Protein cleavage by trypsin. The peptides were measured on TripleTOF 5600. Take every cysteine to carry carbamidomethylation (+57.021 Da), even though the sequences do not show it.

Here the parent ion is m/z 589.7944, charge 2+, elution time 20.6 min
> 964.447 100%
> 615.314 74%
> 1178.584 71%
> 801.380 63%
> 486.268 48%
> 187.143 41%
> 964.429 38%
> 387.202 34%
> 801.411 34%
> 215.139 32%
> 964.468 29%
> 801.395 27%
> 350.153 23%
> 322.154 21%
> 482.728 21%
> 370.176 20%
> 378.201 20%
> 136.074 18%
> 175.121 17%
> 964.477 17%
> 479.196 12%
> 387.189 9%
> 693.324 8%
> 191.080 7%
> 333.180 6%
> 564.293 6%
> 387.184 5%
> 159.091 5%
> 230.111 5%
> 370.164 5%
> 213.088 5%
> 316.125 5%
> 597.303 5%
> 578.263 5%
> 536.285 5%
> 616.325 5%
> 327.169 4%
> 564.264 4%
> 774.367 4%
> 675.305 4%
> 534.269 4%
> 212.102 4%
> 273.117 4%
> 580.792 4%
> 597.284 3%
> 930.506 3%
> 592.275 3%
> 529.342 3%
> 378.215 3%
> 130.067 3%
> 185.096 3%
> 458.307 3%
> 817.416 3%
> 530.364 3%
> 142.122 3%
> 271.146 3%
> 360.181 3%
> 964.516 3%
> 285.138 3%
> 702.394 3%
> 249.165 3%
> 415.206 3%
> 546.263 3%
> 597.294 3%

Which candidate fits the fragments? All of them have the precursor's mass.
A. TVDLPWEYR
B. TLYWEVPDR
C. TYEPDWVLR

B, which is TLYWEVPDR.

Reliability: very strong, 99%
Fragment assignments:
| m/z | ion |
|---|---|
| 136.074 | immonium Y |
| 159.091 | immonium W |
| 175.121 | y1 |
| 187.143 | a2 |
| 213.088 | PD internal |
| 215.139 | b2 |
| 273.117 | y2-NH3 |
| 322.154 | YW-CO internal |
| 350.153 | YW internal |
| 370.176 | y3-NH3 |
| 378.201 | b3 |
| 387.202 | y3 |
| 479.196 | YWE internal |
| 482.728 | y7++ |
| 486.268 | y4 |
| 536.285 | a4 |
| 546.263 | b4-H2O |
| 564.293 | b4 |
| 578.263 | YWEV internal |
| 580.792 | precursor-H2O++ |
| 592.275 | LYWE internal |
| 597.303 | y5-H2O |
| 615.314 | y5 |
| 675.305 | b5-H2O |
| 693.324 | b5 |
| 774.367 | b6-H2O |
| 801.395 | y6 |
| 964.447 | y7 |
| 1178.584 | precursor |